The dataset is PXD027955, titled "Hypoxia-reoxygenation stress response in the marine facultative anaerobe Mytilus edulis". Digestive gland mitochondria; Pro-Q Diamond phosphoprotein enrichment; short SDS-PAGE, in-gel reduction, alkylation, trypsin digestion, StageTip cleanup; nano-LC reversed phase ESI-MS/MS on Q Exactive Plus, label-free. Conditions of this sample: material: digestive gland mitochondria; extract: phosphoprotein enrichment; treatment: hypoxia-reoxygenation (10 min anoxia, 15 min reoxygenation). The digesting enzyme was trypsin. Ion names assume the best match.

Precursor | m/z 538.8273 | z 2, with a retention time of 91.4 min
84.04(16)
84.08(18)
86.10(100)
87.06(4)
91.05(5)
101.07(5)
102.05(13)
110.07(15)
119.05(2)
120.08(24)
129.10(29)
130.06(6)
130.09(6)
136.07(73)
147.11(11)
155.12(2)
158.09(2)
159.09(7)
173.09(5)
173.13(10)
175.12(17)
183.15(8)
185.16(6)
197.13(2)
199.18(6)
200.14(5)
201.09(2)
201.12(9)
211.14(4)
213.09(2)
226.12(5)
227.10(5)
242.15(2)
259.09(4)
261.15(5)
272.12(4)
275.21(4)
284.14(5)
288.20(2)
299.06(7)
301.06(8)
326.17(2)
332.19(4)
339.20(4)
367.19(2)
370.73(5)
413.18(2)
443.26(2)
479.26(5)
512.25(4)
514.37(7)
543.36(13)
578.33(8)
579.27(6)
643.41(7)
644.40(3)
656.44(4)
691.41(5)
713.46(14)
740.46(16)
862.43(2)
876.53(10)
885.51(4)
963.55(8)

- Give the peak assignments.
  175.12 = y1, 288.20 = y2, 543.36 = y5, 656.44 = y6, 713.46 = y7, 963.55 = y9, 201.12 = b2, 158.09 = y1-NH3, 173.13 = a2, 86.10 = imm. L/I, 136.07 = imm. Y

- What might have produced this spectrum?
  LSYGLGVVLR, secure, 99%

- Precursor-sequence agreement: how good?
  Theoretical m/z = 538.8268, thus error = +1.0 ppm.